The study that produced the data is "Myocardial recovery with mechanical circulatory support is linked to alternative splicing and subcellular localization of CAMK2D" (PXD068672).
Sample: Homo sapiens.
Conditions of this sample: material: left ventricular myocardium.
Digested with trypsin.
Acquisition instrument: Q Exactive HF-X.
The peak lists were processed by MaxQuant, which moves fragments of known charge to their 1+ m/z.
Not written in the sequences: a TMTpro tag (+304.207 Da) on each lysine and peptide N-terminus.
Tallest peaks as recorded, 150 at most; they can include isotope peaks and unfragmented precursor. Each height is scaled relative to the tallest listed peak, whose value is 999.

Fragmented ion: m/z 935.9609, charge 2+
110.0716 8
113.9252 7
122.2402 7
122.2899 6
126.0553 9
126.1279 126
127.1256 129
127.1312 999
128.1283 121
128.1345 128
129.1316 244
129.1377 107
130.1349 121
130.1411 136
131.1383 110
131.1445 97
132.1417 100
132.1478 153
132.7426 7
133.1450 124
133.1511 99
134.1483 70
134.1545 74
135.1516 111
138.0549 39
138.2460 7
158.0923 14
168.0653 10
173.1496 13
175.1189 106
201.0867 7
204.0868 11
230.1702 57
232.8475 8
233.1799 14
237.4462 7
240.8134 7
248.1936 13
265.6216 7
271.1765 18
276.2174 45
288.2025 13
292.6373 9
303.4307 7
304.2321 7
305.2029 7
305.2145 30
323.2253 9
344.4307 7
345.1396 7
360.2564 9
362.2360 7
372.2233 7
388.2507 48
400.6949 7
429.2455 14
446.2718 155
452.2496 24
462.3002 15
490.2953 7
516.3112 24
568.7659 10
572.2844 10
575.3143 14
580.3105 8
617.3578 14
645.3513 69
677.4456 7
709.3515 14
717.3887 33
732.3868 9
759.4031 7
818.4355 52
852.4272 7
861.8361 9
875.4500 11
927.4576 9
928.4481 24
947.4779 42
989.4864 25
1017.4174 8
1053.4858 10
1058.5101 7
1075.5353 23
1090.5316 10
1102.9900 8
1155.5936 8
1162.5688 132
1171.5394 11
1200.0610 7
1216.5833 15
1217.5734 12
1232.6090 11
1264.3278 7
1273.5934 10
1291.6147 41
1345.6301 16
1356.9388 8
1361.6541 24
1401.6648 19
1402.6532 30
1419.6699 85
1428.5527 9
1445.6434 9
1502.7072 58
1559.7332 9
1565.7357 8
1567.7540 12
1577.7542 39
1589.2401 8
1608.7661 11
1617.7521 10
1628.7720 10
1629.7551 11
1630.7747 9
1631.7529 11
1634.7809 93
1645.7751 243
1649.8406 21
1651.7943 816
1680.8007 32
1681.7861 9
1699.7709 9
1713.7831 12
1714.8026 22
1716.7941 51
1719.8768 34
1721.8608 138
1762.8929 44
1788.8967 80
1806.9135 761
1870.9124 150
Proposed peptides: {"M[+15.9949]QESQETAAEGTLR": 0.99}
Modified residues: oxidation on M1; Theoretical neutral mass: 1869.9063 Da; Matched intensity: 57%; Bond coverage: 11 of 13; Organism: Homo sapiens; Order taken from the database: G11-T12
Fragment annotation:
- y1, 175.12
- y2, 288.20
- y4, 446.27
- y5, 575.31
- y7, 717.39
- y8, 818.44
- y9, 947.48
- y10, 1075.54
- y11, 1162.57
- y12, 1291.61
- y13, 1419.67
- b1, 452.25
- b2, 580.31
- b3, 709.35
- b6, 1053.49
- y1-NH3, 158.09
- y2-NH3, 271.18
- y3-NH3, 372.22
- y4-NH3, 429.25
- y10-NH3, 1058.51
- y12-H2O, 1273.59
- y13-H2O, 1401.66
- y13-NH3, 1402.65
- b2-CH4SO, 516.31
- b3-CH4SO, 645.35
- b4-CH4SO, 732.39
- b6-CH4SO, 989.49
- b7-CH4SO, 1090.53
- b9-CH4SO, 1232.61
- b10-CH4SO, 1361.65
- p, 1870.91
- int QES, 345.14
- intact tag, 305.21
- reporter, 126.13
- reporter, 127.13
- reporter, 127.13
- reporter, 128.13
- reporter, 128.13
- reporter, 129.13
- reporter, 129.14
- reporter, 130.13
- reporter, 130.14
- reporter, 131.14
- reporter, 131.14
- reporter, 132.14
- reporter, 132.15
- reporter, 133.15
- reporter, 133.15
- reporter, 134.15
- reporter, 134.15
- reporter, 135.15